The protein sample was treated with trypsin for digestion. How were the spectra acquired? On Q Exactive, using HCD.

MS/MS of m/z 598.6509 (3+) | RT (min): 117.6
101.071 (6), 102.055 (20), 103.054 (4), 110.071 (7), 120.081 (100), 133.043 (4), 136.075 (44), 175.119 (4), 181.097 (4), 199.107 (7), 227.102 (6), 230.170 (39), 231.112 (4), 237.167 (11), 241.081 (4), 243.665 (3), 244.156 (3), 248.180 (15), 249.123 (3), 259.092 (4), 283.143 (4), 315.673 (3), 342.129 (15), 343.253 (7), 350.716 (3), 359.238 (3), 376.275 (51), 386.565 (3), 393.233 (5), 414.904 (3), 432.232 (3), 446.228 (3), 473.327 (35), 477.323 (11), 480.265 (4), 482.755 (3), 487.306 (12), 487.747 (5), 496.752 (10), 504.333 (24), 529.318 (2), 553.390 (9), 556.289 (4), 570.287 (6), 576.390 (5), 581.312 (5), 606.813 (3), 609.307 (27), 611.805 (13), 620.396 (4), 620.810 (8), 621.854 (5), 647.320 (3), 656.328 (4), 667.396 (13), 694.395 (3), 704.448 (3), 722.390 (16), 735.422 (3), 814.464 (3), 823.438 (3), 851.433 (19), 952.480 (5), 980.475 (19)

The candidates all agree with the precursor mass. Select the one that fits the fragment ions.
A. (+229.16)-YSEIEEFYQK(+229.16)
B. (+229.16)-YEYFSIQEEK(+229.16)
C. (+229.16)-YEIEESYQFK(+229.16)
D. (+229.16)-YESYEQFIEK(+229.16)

Option A. Matches (b and y ions) = 10 for A, 2 for B, 4 for C and 3 for D.

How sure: 99%
Ion assignments:
- imm. Q, 101.071
- imm. E, 102.055
- imm. F, 120.081
- imm. Y, 136.075
- tag ion, 230.170
- internal EE-H2O, 241.081
- y2-NH3^2, 244.156
- internal EE, 259.092
- y1, 376.275
- b1, 393.233
- b2, 480.265
- y2-NH3, 487.306
- y2, 504.333
- a3, 581.312
- b3, 609.307
- y3, 667.396
- a4, 694.395
- b4, 722.390
- y4, 814.464
- a5, 823.438
- b5, 851.433
- a6, 952.480
- b6, 980.475